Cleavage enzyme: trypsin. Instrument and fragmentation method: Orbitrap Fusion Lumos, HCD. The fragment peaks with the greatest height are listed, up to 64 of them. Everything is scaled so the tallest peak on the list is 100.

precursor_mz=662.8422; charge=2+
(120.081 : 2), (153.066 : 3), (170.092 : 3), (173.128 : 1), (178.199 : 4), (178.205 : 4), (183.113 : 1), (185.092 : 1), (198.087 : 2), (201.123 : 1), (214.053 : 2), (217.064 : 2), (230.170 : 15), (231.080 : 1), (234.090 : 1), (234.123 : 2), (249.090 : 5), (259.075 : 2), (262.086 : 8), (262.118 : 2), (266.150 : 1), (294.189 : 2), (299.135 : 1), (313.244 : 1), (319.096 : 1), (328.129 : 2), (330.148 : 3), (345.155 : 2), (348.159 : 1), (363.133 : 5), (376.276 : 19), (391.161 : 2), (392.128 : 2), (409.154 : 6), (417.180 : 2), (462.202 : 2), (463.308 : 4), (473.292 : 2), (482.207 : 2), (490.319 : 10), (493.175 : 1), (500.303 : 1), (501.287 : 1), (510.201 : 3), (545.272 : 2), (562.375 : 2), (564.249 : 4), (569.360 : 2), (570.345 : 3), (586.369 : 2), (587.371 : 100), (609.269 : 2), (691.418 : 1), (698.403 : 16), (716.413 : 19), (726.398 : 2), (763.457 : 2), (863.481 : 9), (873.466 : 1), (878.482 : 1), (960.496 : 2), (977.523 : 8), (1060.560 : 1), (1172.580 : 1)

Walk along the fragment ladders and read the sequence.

Precursor m/z 662.8422, charge 2+, neutral mass 1323.670 Da.

Reading the y ions from the C-terminus, with water plus a proton (19.018) as the start:
y1 376.276: +357.258 = K(+229.16)
y2 490.319: +114.043 = N
y3 587.371: +97.052 = P
y4 716.413: +129.042 = E
y5 863.481: +147.068 = F
y6 977.523: +114.042 = N
Subtracting the last y ion from MH+: 347.15 = unidentified residues

Series: b; read from: N-terminus; start: a proton (1.007):
b2 201.123: +200.116 = a gap that could be L/I + S, or T + V
b3 348.159: +147.036 = M(+15.99)
b4 462.202: +114.043 = N
b5 609.269: +147.067 = F

Reading, N- to C-terminus: <200.116>M[Oxidation]NFEPNK[TMT6plex] (unresolved stretches are given as masses).

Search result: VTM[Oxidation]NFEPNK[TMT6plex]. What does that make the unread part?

200.116 = VT (calculated 200.116)
Whole peptide: calculated 1323.670 Da, measured 1323.670.

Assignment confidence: 99%
Marked peaks:
ion	m/z
immonium F	120.081
a2+	173.128
b2-H2O+	183.113
b2+	201.123
tag ion	230.170
int. TM[Oxidation]-H2O	231.080
int. M[Oxidation]N-CO	234.090
int. NF-CO	234.123
int. TM[Oxidation]	249.090
int. M[Oxidation]N	262.086
int. NF	262.118
b3-H2O+	330.148
b3+	348.159
int. TM[Oxidation]N	363.133
y1+	376.276
int. NFE	391.161
int. M[Oxidation]NF	409.154
b4+	462.202
y2-NH3+	473.292
y2+	490.319
int. TM[Oxidation]NF	510.201
b5-CH4SO+	545.272
y3-H2O+	569.360
y3-NH3+	570.345
y3+	587.371
b5+	609.269
y4-H2O+	698.403
y4+	716.413
y5+	863.481
y6-NH3+	960.496
y6+	977.523
y7-CH4SO+	1060.560